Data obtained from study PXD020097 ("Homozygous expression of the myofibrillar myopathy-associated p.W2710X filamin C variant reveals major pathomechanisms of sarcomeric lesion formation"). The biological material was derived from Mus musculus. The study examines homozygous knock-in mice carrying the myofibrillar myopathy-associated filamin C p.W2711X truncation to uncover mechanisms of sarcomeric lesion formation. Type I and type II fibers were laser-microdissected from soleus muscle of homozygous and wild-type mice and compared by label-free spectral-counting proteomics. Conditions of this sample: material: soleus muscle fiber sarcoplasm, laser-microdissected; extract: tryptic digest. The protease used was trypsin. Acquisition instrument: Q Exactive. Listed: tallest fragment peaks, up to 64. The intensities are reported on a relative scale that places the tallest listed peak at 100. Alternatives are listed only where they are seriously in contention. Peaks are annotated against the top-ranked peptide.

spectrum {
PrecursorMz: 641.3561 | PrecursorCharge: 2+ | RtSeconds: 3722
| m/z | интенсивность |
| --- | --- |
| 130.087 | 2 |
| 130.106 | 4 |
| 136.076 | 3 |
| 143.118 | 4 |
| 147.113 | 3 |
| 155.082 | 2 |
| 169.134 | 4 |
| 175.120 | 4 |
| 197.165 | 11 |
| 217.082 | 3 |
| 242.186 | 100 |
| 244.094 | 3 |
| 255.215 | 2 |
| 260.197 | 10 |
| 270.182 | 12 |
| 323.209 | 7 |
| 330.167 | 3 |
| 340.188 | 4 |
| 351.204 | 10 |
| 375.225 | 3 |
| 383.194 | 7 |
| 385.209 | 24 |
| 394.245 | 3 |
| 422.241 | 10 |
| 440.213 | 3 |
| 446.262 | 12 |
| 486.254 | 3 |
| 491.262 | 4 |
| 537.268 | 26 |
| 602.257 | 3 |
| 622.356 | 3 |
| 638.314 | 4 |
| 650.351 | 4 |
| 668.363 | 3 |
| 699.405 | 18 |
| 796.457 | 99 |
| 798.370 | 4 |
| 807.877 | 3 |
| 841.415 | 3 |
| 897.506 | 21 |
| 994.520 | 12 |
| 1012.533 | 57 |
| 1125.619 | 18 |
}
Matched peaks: 147.113 -> y1 +K, 260.197 -> y2 +L, 375.225 -> y3 +D, 446.262 -> y4 +A, 699.405 -> y7 +GPV, 796.457 -> y8 +P, 897.506 -> y9 +T, 1012.533 -> y10 +D, 1125.619 -> y11 +L, 270.182 -> b2 +(+57.02)-VL, 385.209 -> b3 +D, 486.254 -> b4 +T, 130.087 -> y1-NH3, 994.520 -> y10-H2O, 242.186 -> a2, 155.082 -> internal-PG, 217.082 -> internal-DT, 330.167 -> internal-LDT, 351.204 -> internal-PGPV, 383.194 -> internal-PVAD, 422.241 -> internal-PGPVA, 537.268 -> internal-PGPVAD
Match: (+57.02)-VLDTPGPVADLK (prob. 80%); else something else (prob. 20%)
Measured neutral mass: 1280.698 Da